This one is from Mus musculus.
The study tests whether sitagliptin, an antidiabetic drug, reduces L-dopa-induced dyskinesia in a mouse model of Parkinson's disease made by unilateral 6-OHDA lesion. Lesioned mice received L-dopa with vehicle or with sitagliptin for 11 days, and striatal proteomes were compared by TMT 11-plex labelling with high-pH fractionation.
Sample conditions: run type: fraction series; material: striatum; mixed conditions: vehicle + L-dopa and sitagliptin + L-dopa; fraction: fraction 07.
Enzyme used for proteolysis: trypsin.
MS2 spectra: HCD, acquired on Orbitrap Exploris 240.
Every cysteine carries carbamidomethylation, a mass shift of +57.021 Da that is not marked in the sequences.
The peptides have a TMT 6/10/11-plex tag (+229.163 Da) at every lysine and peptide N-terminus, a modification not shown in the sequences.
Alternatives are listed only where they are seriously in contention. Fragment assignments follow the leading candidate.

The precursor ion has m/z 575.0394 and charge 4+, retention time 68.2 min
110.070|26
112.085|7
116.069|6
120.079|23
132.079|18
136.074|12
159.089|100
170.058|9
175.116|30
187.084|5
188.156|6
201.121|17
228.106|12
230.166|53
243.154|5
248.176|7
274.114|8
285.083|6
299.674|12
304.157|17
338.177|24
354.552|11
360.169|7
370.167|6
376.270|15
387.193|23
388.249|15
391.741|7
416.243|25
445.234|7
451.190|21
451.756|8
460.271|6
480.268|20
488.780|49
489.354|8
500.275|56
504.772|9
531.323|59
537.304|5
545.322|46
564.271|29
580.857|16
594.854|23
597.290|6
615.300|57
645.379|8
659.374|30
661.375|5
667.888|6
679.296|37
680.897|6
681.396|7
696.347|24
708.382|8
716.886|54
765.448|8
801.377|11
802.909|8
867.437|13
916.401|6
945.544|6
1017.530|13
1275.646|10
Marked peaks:
175.116	y1
304.157	y2
451.190	y3
564.271	y4
679.296	y5
416.243	b1
391.741	b4^2
460.271	b5^2
488.780	b6^2
545.322	b7^2
594.854	b8^2
659.374	b9^2
716.886	b10^2
867.437	b12^2
387.193	y3-CH4SO
500.275	y4-CH4SO
615.300	y5-CH4SO
801.377	y6-CH4SO
916.401	y7-CH4SO
765.448	b4-NH3
451.756	b5-NH3^2
480.268	b6-NH3^2
388.249	a1
110.070	H immonium
112.085	R-NH3 immonium
159.089	W immonium
230.166	tag ion
Assignment: WPIRHGIVEDWDLM(+15.99)ER (99%)
Mods: oxidation on M14; Molecular formula: C101[13C]4H158N27[15N]O28S; Calculated monoisotopic mass: 2296.1626 Da; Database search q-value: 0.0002; Measured neutral mass: 2296.128 Da